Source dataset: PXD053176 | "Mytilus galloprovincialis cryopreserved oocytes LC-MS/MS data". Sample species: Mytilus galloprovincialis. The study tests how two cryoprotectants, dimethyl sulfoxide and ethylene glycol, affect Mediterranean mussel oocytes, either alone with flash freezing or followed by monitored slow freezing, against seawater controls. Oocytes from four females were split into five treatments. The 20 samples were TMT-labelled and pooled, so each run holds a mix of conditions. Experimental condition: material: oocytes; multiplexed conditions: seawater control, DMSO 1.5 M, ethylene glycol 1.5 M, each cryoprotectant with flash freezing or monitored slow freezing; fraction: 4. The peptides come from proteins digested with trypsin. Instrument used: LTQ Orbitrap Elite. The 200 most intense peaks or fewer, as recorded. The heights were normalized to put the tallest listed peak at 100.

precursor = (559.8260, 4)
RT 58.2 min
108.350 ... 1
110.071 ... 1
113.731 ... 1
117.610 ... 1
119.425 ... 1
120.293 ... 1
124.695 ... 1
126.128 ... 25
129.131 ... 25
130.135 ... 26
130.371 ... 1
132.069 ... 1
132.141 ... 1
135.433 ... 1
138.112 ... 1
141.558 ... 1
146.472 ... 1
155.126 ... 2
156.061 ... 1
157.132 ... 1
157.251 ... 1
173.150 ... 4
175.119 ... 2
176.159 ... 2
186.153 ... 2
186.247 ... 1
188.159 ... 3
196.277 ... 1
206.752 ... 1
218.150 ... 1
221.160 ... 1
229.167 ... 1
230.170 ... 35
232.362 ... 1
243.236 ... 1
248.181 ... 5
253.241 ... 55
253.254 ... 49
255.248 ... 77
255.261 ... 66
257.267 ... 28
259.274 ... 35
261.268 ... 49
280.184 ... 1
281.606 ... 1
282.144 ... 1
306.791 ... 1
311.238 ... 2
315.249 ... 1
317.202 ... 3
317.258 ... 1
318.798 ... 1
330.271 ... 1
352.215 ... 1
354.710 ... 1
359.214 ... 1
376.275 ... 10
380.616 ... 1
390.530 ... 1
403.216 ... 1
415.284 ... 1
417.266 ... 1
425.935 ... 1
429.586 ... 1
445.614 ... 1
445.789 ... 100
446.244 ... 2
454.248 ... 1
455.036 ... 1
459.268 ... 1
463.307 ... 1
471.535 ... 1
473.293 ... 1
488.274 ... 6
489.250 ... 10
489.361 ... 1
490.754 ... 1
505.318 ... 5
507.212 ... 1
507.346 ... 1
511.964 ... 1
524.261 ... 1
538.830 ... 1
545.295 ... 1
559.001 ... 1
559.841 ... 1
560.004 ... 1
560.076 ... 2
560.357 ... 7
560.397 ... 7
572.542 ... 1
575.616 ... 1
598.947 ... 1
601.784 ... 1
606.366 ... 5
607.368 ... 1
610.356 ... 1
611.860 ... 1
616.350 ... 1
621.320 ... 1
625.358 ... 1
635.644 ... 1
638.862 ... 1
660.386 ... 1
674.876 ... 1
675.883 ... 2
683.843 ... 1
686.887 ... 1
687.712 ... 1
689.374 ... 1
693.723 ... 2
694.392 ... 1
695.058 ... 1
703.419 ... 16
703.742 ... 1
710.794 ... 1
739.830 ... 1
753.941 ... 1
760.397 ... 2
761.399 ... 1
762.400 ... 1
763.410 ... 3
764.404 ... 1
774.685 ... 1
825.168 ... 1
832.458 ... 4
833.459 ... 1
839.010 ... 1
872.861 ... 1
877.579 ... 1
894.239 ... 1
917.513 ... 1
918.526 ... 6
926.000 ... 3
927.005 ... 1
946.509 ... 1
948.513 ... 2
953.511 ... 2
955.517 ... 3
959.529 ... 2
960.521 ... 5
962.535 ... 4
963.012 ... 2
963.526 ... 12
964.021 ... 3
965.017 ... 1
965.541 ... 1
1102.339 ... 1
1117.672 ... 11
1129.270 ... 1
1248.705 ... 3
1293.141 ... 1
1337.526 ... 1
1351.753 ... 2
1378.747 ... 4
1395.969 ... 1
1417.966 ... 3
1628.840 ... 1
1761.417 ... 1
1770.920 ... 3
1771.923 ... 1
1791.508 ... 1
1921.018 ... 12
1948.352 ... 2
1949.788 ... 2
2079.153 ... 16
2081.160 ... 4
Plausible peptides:
  (+229.16)-SEK(+229.16)DK(+229.16)EEPTEK(+229.16)	90%
Elemental formula: C86[13C]16H170N18[15N]4O32
Precursor error: -0.9 ppm
Explained intensity: 19%
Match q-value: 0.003
Fragment annotation: tag reporter = 126.128, tag reporter = 129.131, tag reporter = 130.135, tag ion = 230.170, b1 = 317.202, y4^2 = 352.215, y1 = 376.275, b5^3 = 425.935, b2 = 446.244, y2 = 505.318, b7^3 = 511.964, y3 = 606.366, y3 isotope = 607.368, y4 = 703.419, y5 = 832.458, y5 isotope = 833.459, b4 = 918.526